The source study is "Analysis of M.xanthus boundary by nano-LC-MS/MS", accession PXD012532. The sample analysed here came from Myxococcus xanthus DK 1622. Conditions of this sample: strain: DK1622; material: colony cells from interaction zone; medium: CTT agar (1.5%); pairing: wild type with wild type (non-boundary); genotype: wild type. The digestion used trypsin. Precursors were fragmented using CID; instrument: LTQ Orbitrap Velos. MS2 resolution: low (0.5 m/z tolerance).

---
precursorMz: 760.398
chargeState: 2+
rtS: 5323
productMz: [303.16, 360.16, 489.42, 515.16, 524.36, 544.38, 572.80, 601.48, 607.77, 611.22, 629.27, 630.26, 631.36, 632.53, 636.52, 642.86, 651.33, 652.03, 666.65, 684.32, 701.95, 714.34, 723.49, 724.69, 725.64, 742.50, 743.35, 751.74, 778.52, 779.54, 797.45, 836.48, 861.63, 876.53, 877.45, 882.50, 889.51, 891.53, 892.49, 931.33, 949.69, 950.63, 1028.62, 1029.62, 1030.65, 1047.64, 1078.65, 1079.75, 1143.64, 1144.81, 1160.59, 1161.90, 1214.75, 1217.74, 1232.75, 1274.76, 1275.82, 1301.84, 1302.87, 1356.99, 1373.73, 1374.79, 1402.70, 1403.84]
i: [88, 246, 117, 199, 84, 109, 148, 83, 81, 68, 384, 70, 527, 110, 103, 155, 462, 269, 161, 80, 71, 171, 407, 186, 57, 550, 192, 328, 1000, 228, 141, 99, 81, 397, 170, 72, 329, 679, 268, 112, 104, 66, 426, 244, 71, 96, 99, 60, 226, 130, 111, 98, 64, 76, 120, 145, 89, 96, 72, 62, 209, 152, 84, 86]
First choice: AFSADHLFSALGGVK
Certainty: high, 99%
Next best: -
Mods: none; Monoisotopic mass: 1518.7831 Da; Share of listed intensity explained: 68%; Cleavages seen: 13 of 14; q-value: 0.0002; Species: Myxococcus xanthus; Residues the ladder does not order: A1-F2
Peak identities:
303.16	y3
360.16	y4
524.36	b10++
544.38	y6
572.80	y11++
607.77	y12++
611.22	b6-H2O
629.27	b6
630.26	b6 M+1
631.36	y7
632.53	y7 M+1
651.33	y13++
714.34	a7
742.50	b7
743.35	b7 M+1
751.74	precursor-H2O++
778.52	y8
779.54	y8 M+1
889.51	b8
891.53	y9
892.49	y9 M+1
1028.62	y10
1029.62	y10 M+1
1047.64	b10
1143.64	y11
1144.81	y11 M+1
1160.59	b11
1214.75	y12
1217.74	b12
1274.76	b13
1275.82	b13 M+1
1301.84	y13
1302.87	y13 M+1
1373.73	b14
1374.79	b14 M+1